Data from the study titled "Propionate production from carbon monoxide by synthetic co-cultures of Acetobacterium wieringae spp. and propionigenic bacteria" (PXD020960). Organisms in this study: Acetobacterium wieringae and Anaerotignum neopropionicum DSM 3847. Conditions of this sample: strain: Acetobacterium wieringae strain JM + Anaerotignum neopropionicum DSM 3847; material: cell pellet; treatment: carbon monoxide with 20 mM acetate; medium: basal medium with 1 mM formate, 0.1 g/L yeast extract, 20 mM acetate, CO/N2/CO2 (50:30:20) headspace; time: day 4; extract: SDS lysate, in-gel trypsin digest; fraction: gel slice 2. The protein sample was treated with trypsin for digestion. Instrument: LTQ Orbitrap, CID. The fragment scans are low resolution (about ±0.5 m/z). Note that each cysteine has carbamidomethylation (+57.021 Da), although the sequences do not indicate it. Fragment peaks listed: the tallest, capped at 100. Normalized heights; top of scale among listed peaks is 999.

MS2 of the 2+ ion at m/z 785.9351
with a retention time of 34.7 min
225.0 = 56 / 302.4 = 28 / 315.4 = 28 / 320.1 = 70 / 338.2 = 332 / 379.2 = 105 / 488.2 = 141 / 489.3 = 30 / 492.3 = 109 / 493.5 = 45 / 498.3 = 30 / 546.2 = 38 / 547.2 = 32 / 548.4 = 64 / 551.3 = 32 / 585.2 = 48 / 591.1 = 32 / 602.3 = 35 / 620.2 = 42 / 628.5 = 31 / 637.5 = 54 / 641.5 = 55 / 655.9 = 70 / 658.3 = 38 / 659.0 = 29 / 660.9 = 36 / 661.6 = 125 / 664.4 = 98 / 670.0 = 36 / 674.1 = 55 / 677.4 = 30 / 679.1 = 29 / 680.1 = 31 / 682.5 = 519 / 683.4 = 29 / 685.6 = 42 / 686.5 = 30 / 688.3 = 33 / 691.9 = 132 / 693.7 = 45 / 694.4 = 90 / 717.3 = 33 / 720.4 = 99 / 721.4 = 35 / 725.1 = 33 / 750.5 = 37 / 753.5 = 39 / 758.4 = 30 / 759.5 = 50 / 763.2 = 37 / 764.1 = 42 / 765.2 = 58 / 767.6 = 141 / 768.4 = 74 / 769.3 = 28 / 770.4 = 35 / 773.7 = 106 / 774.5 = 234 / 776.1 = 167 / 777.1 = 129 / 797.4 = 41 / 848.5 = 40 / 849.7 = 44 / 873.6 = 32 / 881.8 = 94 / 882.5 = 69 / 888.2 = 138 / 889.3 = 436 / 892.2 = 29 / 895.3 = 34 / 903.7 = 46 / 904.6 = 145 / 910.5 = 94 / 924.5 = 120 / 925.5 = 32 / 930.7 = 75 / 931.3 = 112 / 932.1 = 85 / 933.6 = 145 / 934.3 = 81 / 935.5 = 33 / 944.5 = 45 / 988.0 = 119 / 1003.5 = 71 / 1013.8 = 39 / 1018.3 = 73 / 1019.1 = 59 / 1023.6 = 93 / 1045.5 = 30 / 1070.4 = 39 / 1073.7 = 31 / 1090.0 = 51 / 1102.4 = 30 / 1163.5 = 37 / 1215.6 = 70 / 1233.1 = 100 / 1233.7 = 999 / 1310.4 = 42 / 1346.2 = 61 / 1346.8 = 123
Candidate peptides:
1. SHLPIIIDPSHATGL [almost certain, 99%]
Theoretical neutral mass: 1569.8515 Da
Error: +2.6 ppm
Share of listed intensity explained: 39%
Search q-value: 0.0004
Protein match: 3-deoxy-7-phosphoheptulonate synthase (aroF, A0A1F2PIE3)
Residues: 261-275
Organism: Acetobacterium wieringae
Observed mass: 1569.856 Da
Peptide ends: one end was not made by the enzyme
Residues the ladder does not order: S1-H2, P4-I5, H11-T13
Ions assigned: 225.0 b2, 320.1 b3-18, 338.2 b3, 498.3 y5, 548.4 b5, 585.2 y6, 661.6 b6, 664.4 y7-18, 682.5 y7, 683.4 y7 isotope, 691.9 b13^2+, 720.4 b14^2+, 774.5 b7, 797.4 y8, 910.5 y9, 1023.6 y10, 1073.7 b10, 1215.6 y12-18, 1233.7 y12, 1346.8 y13